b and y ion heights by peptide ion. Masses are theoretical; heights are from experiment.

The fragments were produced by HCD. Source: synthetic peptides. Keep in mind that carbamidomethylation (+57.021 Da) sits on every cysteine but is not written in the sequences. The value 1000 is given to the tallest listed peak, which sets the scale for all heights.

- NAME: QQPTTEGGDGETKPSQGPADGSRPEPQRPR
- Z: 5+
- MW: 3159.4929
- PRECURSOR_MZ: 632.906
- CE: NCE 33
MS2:
- 1124.065:16 y21²⁺
- 1031.033:21 y19²⁺
- 936.448:113 y27³⁺
- 916.462:418 y17²⁺
- 902.766:211 y26³⁺
- 869.083:107 y25³⁺
- 867.935:82 y16²⁺
- 826.069:369 y24³⁺
- 824.419:57 y15²⁺
- 821.371:20 b16²⁺
- 807.062:92 y23³⁺
- 788.055:83 y22³⁺
- 760.390:273 y14²⁺
- 749.712:191 y21³⁺
- 731.879:170 y13²⁺
- 730.705:20 y20³⁺
- 687.691:99 y19³⁺
- 683.353:60 y12²⁺
- 654.008:116 y18³⁺
- 611.310:1000 y17³⁺
- 590.321:433 y10²⁺
- 578.959:68 y16³⁺
- 556.273:12 b5
- 549.948:53 y15³⁺
- 507.262:149 y14³⁺
- 488.255:171 y13³⁺
- 440.243:32 y7²⁺
- 393.883:393 y10³⁺
- 354.177:16 b3
- 327.196:281 y5²⁺
- 272.172:36 y2
- 257.124:370 b2
//

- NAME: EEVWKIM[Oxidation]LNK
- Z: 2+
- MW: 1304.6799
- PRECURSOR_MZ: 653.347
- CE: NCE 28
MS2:
- 1176.645:10 y9
- 1159.582:55 b9
- 1047.602:173 y8
- 1045.539:42 b8
- 948.534:614 y7
- 932.455:71 b7
- 785.419:114 b6
- 762.454:485 y6
- 672.335:34 b5
- 634.359:480 y5
- 588.826:234 y9²⁺
- 544.240:116 b4
- 524.305:649 y8²⁺
- 521.275:239 y4
- 474.770:281 y7²⁺
- 381.731:26 y6²⁺
- 374.240:133 y3
- 358.161:412 b3
- 261.156:255 y2
- 259.092:1000 b2
- 147.113:222 y1
//

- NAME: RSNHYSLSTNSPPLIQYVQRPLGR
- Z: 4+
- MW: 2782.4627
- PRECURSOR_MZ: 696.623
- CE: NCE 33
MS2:
- 1247.576:39 b11
- 1160.544:33 b10
- 1063.589:79 y19²⁺
- 1046.501:34 b9
- 1020.073:78 y18²⁺
- 963.531:233 y17²⁺
- 920.015:156 y16²⁺
- 869.492:255 y15²⁺
- 858.422:126 b7
- 812.470:337 y14²⁺
- 768.954:1000 y13²⁺
- 745.338:88 b6
- 720.428:794 y12²⁺
- 672.818:16 b12²⁺
- 671.901:93 y11²⁺
- 658.306:90 b5
- 624.292:142 b11²⁺
- 615.359:58 y10²⁺
- 580.776:108 b10²⁺
- 558.817:44 y9²⁺
- 523.754:42 b9²⁺
- 512.972:508 y13³⁺
- 495.242:312 b4
- 494.788:10 y8²⁺
- 480.621:64 y12³⁺
- 473.230:157 b8²⁺
- 442.277:65 y4
- 429.714:120 b7²⁺
- 373.172:496 b6²⁺
- 358.183:36 b3
- 329.656:175 b5²⁺
- 248.125:107 b4²⁺
- 232.140:10 y2
- 175.119:42 y1
//

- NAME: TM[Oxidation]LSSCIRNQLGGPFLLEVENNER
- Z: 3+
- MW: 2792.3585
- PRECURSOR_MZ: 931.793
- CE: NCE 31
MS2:
- 1473.733:283 y13
- 1434.683:207 b13
- 1377.661:139 b12
- 1359.690:214 y11
- 1320.640:181 b11
- 1273.145:586 y22²⁺
- 1262.638:104 y10
- 1216.603:465 y21²⁺
- 1173.087:335 y20²⁺
- 1129.571:125 y19²⁺
- 1115.569:428 y9
- 1079.497:196 b9
- 1049.556:77 y18²⁺
- 1002.485:1000 y8
- 993.014:158 y17²⁺
- 896.448:107 b16²⁺
- 889.401:899 y7
- 839.906:102 b15²⁺
- 760.358:605 y6
- 717.845:139 b13²⁺
- 689.334:110 b12²⁺
- 680.349:114 y11²⁺
- 661.290:364 y5
- 604.282:178 b10²⁺
- 540.252:73 b9²⁺
- 532.247:301 y4
- 449.206:161 b4
- 362.174:189 b3
- 249.090:907 b2
- 175.119:197 y1
//

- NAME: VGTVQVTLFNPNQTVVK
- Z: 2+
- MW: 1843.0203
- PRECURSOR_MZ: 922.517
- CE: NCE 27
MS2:
- 1586.890:14 y14
- 1487.822:273 y13
- 1398.738:15 b13
- 1359.763:435 y12
- 1260.695:1000 y11
- 1159.647:364 y10
- 1059.583:57 b10
- 1046.563:732 y9
- 945.540:60 b9
- 899.495:449 y8
- 798.472:76 b8
- 785.452:527 y7
- 744.414:31 y13²⁺
- 688.399:32 y6
- 685.388:48 b7
- 584.340:152 b6
- 574.356:31 y5
- 485.272:205 b5
- 446.297:59 y4
- 357.213:104 b4
- 345.250:19 y3
- 258.145:128 b3
- 246.181:68 y2
- 147.113:49 y1
//

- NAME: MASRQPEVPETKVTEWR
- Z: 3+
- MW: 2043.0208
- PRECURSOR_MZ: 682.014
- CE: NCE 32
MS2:
- 1244.663:42 y10
- 1226.583:77 b11
- 1145.595:610 y9
- 1125.536:218 b10
- 1048.542:194 y8
- 956.997:85 y16²⁺
- 921.479:102 y15²⁺
- 919.500:351 y7
- 899.440:1000 b8
- 842.422:69 b15²⁺
- 818.452:243 y6
- 800.372:937 b7
- 735.883:24 y12²⁺
- 727.377:93 b13²⁺
- 690.357:691 y5
- 687.357:31 y11²⁺
- 622.835:125 y10²⁺
- 613.795:22 b11²⁺
- 591.289:464 y4
- 574.277:222 b5
- 573.301:923 y9²⁺
- 563.271:35 b10²⁺
- 524.775:35 y8²⁺
- 498.750:43 b9²⁺
- 490.241:62 y3
- 460.253:184 y7²⁺
- 450.224:136 b8²⁺
- 446.218:79 b4
- 409.730:68 y6²⁺
- 400.690:302 b7²⁺
- 361.198:480 y2
- 336.168:44 b6²⁺
- 287.642:27 b5²⁺
- 203.085:110 b2
- 175.119:156 y1
//

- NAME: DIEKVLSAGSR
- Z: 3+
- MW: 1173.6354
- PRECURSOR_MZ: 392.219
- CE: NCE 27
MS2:
- 785.440:33 b7
- 698.408:48 b6
- 689.394:417 y7
- 590.326:474 y6
- 585.324:305 b5
- 530.311:5 y10²⁺
- 486.256:84 b4
- 477.242:1000 y5
- 473.769:149 y9²⁺
- 409.248:91 y8²⁺
- 390.210:492 y4
- 358.161:68 b3
- 319.172:578 y3
- 295.666:4 y6²⁺
- 262.151:49 y2
- 239.124:37 y5²⁺
- 229.118:140 b2
- 195.608:35 y4²⁺
- 175.119:92 y1
//

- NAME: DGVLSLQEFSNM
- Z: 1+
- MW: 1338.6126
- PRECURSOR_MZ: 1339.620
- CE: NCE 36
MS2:
- 1076.526:4 b10
- 989.494:21 b9
- 868.387:7 y7
- 842.425:128 b8
- 755.303:29 y6
- 713.383:77 b7
- 627.244:20 y5
- 585.324:125 b6
- 498.202:83 y4
- 472.240:356 b5
- 385.208:314 b4
- 351.133:65 y3
- 272.124:1000 b3
- 264.101:125 y2
- 173.056:43 b2
- 150.058:11 y1
//

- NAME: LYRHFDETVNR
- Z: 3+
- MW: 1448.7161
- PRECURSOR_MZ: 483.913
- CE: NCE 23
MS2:
- 961.453:20 b7
- 880.416:87 y7
- 832.410:36 b6
- 733.348:464 y6
- 717.383:16 b5
- 668.823:617 y10²⁺
- 638.309:51 b10²⁺
- 618.321:594 y5
- 587.292:434 y9²⁺
- 581.288:53 b9²⁺
- 570.315:498 b4
- 531.754:281 b8²⁺
- 509.241:78 y8²⁺
- 489.278:500 y4
- 481.230:644 b7²⁺
- 440.712:231 y7²⁺
- 433.256:68 b3
- 416.709:1000 b6²⁺
- 388.230:229 y3
- 359.195:257 b5²⁺
- 289.162:136 y2
- 285.661:106 b4²⁺
- 277.155:30 b2
- 245.143:39 y4²⁺
- 175.119:55 y1
//